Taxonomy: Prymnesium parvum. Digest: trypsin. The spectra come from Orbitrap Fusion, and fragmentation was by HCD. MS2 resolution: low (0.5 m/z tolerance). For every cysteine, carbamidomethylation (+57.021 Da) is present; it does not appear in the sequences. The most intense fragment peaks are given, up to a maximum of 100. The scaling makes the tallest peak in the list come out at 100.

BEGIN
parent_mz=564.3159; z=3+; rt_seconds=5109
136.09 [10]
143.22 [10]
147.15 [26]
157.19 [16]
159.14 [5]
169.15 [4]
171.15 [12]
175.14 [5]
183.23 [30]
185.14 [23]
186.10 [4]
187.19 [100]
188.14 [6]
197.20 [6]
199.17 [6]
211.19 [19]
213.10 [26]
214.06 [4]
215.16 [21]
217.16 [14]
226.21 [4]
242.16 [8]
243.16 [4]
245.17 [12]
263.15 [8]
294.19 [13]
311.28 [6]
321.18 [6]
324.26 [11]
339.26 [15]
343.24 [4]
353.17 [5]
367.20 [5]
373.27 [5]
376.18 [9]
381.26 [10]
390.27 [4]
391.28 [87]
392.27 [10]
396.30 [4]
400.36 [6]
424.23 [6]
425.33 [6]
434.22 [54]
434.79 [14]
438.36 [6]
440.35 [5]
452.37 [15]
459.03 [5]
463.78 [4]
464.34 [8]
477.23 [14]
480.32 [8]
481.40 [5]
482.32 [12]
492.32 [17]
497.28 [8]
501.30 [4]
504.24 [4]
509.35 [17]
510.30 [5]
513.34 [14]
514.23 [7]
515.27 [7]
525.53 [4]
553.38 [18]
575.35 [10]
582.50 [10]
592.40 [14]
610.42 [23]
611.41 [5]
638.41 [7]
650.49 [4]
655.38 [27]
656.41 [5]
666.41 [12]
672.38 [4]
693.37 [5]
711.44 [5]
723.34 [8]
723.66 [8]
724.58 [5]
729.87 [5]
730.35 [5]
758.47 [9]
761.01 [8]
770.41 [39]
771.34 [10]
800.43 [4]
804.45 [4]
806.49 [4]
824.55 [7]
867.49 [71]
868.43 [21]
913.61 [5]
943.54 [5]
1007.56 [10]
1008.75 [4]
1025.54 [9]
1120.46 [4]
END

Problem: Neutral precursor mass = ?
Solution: By the relation M = (m/z − 1.00728) × 3, M is 1689.926 Da.

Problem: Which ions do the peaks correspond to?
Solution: [(147.15, "y1"), (294.19, "y2"), (391.28, "y3"), (492.32, "y4"), (655.38, "y5"), (770.41, "y6"), (867.49, "y7"), (434.22, "y7 2+"), (1025.54, "y9"), (513.34, "y9 2+"), (215.16, "b2"), (343.24, "b3"), (440.35, "b4"), (553.38, "b5"), (723.66, "b7"), (824.55, "b8"), (373.27, "y3-H2O"), (1007.56, "y9-H2O"), (197.20, "b2-H2O"), (452.37, "b9-H2O 2+"), (187.19, "a2"), (136.09, "immonium Y"), (392.27, "y3 isotope"), (656.41, "y5 isotope"), (771.34, "y6 isotope"), (868.43, "y7 isotope"), (1008.75, "y9-H2O isotope")]

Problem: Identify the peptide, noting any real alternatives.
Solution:
- TIKPILGTPDYTPFK: confident

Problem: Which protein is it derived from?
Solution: ornithine carbamoyltransferase (AB1Y20_003734, A0AB34J7E8), residues 60 to 74.

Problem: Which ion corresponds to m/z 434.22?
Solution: The ion at m/z 434.22 is y7 2+, corresponding to the last 7 residues (PDYTPFK), charge 2+.